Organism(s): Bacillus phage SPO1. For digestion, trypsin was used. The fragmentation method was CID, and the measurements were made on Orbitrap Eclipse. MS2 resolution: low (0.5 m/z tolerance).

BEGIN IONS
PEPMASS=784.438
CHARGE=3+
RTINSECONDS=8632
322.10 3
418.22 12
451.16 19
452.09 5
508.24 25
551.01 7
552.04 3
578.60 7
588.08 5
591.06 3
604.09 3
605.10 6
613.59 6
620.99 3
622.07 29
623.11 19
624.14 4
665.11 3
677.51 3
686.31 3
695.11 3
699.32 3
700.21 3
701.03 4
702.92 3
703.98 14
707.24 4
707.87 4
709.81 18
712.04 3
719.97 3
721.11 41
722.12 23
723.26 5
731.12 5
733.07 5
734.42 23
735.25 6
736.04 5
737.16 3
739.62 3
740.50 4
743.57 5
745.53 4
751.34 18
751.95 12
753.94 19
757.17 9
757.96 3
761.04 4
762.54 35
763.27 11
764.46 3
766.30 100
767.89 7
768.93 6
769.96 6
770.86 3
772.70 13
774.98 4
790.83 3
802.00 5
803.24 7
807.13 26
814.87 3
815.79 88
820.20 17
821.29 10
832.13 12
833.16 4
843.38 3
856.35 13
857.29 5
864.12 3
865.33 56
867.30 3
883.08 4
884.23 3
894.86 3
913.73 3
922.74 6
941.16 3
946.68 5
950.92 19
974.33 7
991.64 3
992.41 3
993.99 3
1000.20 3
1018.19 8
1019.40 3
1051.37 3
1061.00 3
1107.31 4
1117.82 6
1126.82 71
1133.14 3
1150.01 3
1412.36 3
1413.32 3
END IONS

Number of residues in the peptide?
The peptide has 17 residues.

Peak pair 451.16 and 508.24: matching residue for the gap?
The separation is 57.08, consistent with glycine (G) at residue mass 57.02.

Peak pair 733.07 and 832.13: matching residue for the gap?
The gap is 99.06, which matches valine (V), residue mass 99.07.

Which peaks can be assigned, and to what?
451.16 y1 +K[+304.2071] | 508.24 y2 +G | 622.07 y3 +N | 721.11 y4 +V | 820.20 y5 +V | 418.22 b1 +[+304.2071]-L | 733.07 b4 +DAE | 832.13 b5 +V | 1018.19 b7 +SV | 709.81 b11^2 | 766.30 b12^2 +L | 815.79 b13^2 +V | 865.33 b14^2 +V | 950.92 b16^2 +NG | 751.34 y12-H2O^2 | 757.17 b12-H2O^2 | 856.35 b14-H2O^2 | 807.13 b13-H2O^2 or b13-NH3^2 | 452.09 y1 isotope | 722.12 y4 isotope | 821.29 y5 isotope | 833.16 b5 isotope

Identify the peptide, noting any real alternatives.
[+304.2071]-LDAEVSVDGNNLVVNGK[+304.2071] (prob. 0.99)

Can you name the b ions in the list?
b1, b4, b5, b7, b11, b12, b13, b14 and b16.

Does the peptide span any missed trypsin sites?
It has none.

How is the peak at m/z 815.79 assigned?
The peak at m/z 815.79 is b13^2: the first 13 residues (LDAEVSVDGNNLV), charge 2+.

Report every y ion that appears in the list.
y1, y2, y3, y4 and y5.